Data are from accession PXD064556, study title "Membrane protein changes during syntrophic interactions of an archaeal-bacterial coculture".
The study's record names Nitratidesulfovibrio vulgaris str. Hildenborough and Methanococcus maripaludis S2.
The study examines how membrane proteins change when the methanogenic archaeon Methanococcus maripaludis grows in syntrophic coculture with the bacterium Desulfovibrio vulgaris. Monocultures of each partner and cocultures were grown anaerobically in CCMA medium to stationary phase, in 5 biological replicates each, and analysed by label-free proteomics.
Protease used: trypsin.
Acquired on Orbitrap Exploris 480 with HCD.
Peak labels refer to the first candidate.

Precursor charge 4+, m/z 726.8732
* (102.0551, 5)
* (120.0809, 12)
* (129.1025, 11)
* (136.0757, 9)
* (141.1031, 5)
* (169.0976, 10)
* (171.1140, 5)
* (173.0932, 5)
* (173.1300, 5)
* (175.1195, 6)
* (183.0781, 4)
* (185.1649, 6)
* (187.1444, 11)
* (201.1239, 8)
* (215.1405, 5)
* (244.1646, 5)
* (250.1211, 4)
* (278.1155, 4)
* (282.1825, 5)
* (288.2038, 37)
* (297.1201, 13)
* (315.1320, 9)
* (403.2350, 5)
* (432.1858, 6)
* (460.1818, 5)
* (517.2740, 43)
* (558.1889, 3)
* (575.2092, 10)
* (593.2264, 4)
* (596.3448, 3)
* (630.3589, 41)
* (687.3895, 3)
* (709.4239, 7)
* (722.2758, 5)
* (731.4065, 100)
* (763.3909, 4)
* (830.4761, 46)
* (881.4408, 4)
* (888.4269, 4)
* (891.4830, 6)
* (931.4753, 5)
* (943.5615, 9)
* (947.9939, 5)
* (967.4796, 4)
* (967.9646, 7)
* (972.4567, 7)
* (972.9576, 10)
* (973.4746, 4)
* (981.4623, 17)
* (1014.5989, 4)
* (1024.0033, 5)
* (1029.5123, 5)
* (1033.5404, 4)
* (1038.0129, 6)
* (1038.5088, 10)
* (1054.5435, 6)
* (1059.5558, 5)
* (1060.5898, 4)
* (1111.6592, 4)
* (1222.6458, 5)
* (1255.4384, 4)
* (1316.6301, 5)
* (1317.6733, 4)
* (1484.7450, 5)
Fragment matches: 102.0551: a1, 120.0809: Imm-F, 136.0757: Imm-Y, 141.1031: AP-28 internal, 169.0976: AP internal, 173.0932: a2, 173.1300: VT-28 internal, 175.1195: y1, 183.0781: b2-18, 187.1444: TI-28 internal, 201.1239: VT internal, 215.1405: TI internal, 250.1211: NY-28 internal, 278.1155: NY internal, 282.1825: PAI internal, 288.2038: y2, 297.1201: b3-18, 315.1320: b3, 403.2350: y3, 460.1818: b4-18, 517.2740: y4, 575.2092: b5-18, 593.2264: b5, 630.3589: y5, 722.2758: b6-18, 731.4065: y6, 830.4761: y7, 943.5615: y8, 972.4567: b17-18^2, 972.9576: b17-17^2, 981.4623: b17^2, 1014.5989: y9, 1038.0129: b18^2, 1038.5088: b18^2 13C, 1111.6592: y10
Ranked matches:
- EANYDFYKIDKGMFAPAIVTINDLR	0.99
Precursor error: +3.8 ppm
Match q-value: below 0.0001